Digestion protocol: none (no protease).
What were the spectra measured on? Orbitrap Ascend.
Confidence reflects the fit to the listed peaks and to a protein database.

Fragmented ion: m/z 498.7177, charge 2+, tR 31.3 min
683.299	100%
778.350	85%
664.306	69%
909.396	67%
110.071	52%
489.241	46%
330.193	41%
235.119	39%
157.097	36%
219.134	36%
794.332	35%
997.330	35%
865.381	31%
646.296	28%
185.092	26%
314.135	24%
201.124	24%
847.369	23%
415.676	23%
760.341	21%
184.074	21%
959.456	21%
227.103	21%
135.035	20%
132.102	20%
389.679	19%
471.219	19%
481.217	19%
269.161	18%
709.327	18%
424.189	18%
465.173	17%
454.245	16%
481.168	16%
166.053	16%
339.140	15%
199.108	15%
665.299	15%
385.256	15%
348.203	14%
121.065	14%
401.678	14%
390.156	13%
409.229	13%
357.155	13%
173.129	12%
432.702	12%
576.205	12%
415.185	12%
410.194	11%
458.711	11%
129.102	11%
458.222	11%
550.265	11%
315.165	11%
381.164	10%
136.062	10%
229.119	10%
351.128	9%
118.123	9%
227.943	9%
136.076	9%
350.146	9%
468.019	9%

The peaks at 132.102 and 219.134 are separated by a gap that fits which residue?
The peaks are 87.032 apart, matching serine (S) with residue mass 87.032.

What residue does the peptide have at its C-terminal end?
That is leucine or isoleucine (L/I).

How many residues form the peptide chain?
The peptide is 9 residues long.

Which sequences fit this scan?
SPEPDHDSL
Match confidence: 0.99

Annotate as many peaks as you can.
[(110.07, "H immonium"), (132.10, "y1"), (157.10, "a2"), (185.09, "b2"), (201.12, "y2-H2O"), (219.13, "y2"), (314.14, "b3"), (350.15, "internal PDH"), (465.17, "internal PDHD"), (471.22, "y4"), (683.30, "y6"), (794.33, "y7-H2O"), (909.40, "y8")]

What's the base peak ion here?
The peak at m/z 683.299 is the ion y6, which here means the last 6 residues (PDHDSL), charge 1+.